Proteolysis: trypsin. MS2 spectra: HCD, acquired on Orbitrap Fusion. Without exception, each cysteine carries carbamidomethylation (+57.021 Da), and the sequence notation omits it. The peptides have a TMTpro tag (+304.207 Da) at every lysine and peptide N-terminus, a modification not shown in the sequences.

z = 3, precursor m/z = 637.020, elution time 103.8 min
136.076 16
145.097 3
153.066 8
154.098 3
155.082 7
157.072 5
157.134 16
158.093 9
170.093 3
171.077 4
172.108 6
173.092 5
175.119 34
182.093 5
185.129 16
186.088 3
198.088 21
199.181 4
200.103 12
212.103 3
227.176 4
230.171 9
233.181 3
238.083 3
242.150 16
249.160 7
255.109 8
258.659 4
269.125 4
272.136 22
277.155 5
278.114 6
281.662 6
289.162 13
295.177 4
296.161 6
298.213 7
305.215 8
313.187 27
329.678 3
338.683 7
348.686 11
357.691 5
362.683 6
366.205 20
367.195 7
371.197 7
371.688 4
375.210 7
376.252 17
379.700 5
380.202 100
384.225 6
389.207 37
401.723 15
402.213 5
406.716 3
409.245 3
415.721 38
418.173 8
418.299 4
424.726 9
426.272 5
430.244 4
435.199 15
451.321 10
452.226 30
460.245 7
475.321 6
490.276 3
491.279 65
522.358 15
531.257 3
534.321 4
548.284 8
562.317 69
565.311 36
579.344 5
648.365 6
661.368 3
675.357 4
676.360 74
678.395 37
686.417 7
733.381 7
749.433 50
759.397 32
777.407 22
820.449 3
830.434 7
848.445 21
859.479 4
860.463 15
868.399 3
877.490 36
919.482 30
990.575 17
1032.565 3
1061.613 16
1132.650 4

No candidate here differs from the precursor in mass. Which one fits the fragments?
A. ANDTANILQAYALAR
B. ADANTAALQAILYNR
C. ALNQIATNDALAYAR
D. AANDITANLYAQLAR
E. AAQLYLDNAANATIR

Chosen: B (ADANTAALQAILYNR).

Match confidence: 0.99
Peak labels:
676.360 b4
562.317 b3
491.279 b2
749.433 y6
678.395 y5
877.490 y7
565.311 y4
175.119 y1
759.397 b5-H2O
919.482 b7
452.226 y3
313.187 internal ALQ
272.136 y2-NH3
777.407 b5
848.445 b6
376.252 b1
990.575 y8
1061.613 y9
185.129 internal AL
136.076 immonium Y
157.134 internal AL-CO
242.150 internal LQ
435.199 y3-NH3
860.463 y7-NH3
289.162 y2
200.103 internal QA
158.093 y1-NH3
305.215 tag ion
548.284 y4-NH3
155.082 internal TA-H2O
830.434 b6-H2O
249.160 internal LY-CO
298.213 internal AIL
384.225 internal AALQ
278.114 internal YN
172.108 internal QA-CO
648.365 a4
173.092 internal TA
277.155 internal LY
426.272 internal LQAI
227.176 internal IL
534.321 a3
199.181 internal IL-CO
1132.650 y10
145.097 internal TA-CO
186.088 internal AN
820.449 a6
1032.565 b8
661.368 y5-NH3